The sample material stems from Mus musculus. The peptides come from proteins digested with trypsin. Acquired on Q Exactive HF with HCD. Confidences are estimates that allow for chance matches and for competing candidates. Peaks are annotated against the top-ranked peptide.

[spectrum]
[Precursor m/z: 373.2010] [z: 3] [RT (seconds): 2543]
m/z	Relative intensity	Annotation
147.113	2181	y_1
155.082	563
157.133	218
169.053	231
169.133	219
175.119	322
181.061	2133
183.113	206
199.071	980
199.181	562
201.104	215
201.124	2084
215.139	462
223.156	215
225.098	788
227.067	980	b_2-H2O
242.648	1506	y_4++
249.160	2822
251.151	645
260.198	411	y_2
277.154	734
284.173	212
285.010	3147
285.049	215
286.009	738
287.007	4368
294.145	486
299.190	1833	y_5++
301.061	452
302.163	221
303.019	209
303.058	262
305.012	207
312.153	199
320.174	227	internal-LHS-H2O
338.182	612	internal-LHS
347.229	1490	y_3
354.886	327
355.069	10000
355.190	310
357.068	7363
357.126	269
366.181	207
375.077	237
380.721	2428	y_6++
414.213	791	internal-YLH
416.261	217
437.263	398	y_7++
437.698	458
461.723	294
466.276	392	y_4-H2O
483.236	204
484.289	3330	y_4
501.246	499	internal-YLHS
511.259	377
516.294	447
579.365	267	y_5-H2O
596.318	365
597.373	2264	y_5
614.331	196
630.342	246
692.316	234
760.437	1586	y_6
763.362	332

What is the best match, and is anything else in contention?
EDLYLHSLK (99%)